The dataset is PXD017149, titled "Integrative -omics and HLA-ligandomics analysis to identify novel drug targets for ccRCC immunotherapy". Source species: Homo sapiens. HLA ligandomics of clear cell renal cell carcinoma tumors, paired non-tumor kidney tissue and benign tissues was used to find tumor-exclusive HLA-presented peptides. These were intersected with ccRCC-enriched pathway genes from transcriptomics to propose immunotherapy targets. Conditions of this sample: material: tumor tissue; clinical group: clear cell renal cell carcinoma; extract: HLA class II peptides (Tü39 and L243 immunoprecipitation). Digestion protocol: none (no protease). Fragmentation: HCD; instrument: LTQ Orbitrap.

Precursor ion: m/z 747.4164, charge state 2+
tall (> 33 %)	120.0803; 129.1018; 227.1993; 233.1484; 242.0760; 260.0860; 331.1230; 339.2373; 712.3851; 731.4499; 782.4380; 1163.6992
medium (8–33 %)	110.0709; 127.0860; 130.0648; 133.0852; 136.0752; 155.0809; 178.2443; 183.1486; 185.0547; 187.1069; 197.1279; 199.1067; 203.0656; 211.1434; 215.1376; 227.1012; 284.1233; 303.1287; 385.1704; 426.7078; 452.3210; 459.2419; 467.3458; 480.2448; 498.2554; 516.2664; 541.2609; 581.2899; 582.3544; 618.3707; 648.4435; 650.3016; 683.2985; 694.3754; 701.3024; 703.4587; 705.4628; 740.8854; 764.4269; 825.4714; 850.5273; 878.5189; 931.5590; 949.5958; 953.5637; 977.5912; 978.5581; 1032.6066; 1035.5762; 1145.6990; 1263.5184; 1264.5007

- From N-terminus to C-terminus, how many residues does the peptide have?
  It has 15 residues.

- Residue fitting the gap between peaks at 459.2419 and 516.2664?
  The match is glycine (G): gap 57.0245, residue mass 57.0215.

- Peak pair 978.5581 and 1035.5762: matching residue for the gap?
  Subtraction gives 57.0181, which matches the residue mass of glycine (G) (57.0215).

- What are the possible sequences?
  DSGAPIKIPVGPETL
How sure: very strong

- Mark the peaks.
  127.0860 [GP-CO internal], 155.0809 [GP internal], 183.1486 [PI-CO internal], 185.0547 [b2-H2O], 197.1279 [PV internal], 199.1067 [PE-CO internal], 203.0656 [b2], 211.1434 [PI internal], 215.1376 [y2-H2O], 227.1012 [PE internal], 233.1484 [y2], 242.0760 [b3-H2O], 260.0860 [b3], 284.1233 [GPE internal], 303.1287 [a4], 331.1230 [b4], 339.2373 [PIK internal], 385.1704 [GPET internal], 452.3210 [PIKI internal], 459.2419 [y4], 480.2448 [PVGPE internal], 498.2554 [y5-H2O], 516.2664 [y5], 541.2609 [b6], 581.2899 [PVGPET internal], 582.3544 [y11 2+], 648.4435 [PIKIPV internal], 694.3754 [y7-H2O], 712.3851 [y7], 764.4269 [b8-H2O], 782.4380 [b8], 825.4714 [y8], 953.5637 [y9], 978.5581 [b10], 1035.5762 [b11], 1145.6990 [y11-H2O], 1163.6992 [y11]